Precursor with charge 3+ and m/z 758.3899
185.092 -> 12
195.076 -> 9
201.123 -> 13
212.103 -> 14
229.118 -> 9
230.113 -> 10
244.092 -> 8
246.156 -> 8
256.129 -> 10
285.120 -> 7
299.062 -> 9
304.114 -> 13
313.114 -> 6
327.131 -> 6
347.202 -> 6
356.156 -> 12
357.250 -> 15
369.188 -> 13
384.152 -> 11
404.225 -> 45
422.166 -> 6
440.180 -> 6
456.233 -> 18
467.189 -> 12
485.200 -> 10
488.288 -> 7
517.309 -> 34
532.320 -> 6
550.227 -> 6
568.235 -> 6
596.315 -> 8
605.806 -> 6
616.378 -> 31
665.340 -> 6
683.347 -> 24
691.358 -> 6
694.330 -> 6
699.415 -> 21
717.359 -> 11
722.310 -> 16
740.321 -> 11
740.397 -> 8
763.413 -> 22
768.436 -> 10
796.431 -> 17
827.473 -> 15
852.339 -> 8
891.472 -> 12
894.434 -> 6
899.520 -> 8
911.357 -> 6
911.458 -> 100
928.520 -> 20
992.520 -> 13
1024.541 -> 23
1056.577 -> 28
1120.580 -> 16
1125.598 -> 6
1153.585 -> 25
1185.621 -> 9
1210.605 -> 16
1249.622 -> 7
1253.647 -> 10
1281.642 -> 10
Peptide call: RPDLNSIDLEGATQM(+15.99)VIGTAR
How sure: 99%
Modifications: oxidation on M15
Formula: C94H161N29O34S
Calculated mass: 2272.1481 Da
Explained intensity: 70%
Cleavages seen: 16 of 20
Protein match: Large ribosomal subunit protein uL11 (rplK, Q8KG19)
Location: 113-133
Measured neutral mass: 2272.148 Da
Labelled peaks: 246.156 y2 | 347.202 y3 | 404.225 y4 | 517.309 y5 | 616.378 y6 | 763.413 y7 | 891.472 y8 | 992.520 y9 | 1120.580 y11 | 1249.622 y12 | 369.188 b3 | 596.315 b5 | 683.347 b6 | 796.431 b7 | 911.458 b8 | 456.233 b8++ | 1024.541 b9 | 1153.585 b10 | 1210.605 b11 | 605.806 b11++ | 1281.642 b12 | 699.415 y7-CH4SO | 827.473 y8-CH4SO | 928.520 y9-CH4SO | 1056.577 y11-CH4SO | 1185.621 y12-CH4SO | 665.340 b6-H2O | 894.434 b8-NH3 | 768.436 a7 | 1253.647 a12 | 201.123 int. SI | 212.103 int. TQ-H2O | 229.118 int. DL | 230.113 int. TQ

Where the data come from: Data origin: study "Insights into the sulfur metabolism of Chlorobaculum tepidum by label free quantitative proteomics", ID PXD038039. Sample from Chlorobaculum tepidum TLS. Recorded for this sample: material: whole cell lysate; time: 40 hours post incubation. Protease used: trypsin. Method used for fragmentation: HCD.